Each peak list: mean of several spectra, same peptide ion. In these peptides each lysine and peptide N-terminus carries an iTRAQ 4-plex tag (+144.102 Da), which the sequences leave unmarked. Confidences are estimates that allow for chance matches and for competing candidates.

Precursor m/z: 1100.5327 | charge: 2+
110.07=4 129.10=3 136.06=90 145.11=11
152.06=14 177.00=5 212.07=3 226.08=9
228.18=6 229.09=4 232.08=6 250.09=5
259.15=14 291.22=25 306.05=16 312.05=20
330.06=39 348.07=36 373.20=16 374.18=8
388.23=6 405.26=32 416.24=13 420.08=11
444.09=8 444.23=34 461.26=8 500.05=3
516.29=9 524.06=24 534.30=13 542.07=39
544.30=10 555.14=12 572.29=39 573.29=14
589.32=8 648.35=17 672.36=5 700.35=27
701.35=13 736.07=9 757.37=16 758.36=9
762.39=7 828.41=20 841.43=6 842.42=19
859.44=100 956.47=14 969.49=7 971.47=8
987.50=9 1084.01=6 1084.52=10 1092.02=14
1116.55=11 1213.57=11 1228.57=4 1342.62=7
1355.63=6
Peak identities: 291.22 is y(1)+ +K, 405.26 is y(2)+ +N, 534.30 is y(3)+ +E, 648.35 is y(4)+ +N, 762.39 is y(5)+ +N, 859.44 is y(6)+ +P, 987.50 is y(7)+ +Q, 1116.55 is y(8)+ +E, 259.15 is b(1)+ +N, 373.20 is b(2)+ +N, 444.23 is b(3)+ +A, 572.29 is b(4)+ +Q, 700.35 is b(5)+ +Q, 757.37 is b(6)+ +G, 828.41 is b(7)+ +A, 956.47 is b(8)+ +Q, 1084.52 is b(9)+ +Q, 1213.57 is b(10)+ +E, 388.23 is y(2)-NH3+, 516.29 is y(3)-H2O+, 841.43 is y(6)-H2O+, 842.42 is y(6)-NH3+, 969.49 is y(7)-H2O+, 1355.63 is y(10)-NH3+, 416.24 is a(3)+, 544.30 is a(4)+, 672.36 is a(5)+, 1092.02 is p-NH3++, 229.09 is int. NN, 145.11 is cleaved tag, 701.35 is b(5)+ isotope, 758.36 is b(6)+ isotope
Interpretation: NNAQQGAQQEQPNNENK, probability 99%
Mods: only the fixed ones; Cleavages seen: 16 of 16; Order not fixed by the main ion series: none

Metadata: Organism(s): Plasmodium falciparum. MS/MS fragmentation: HCD.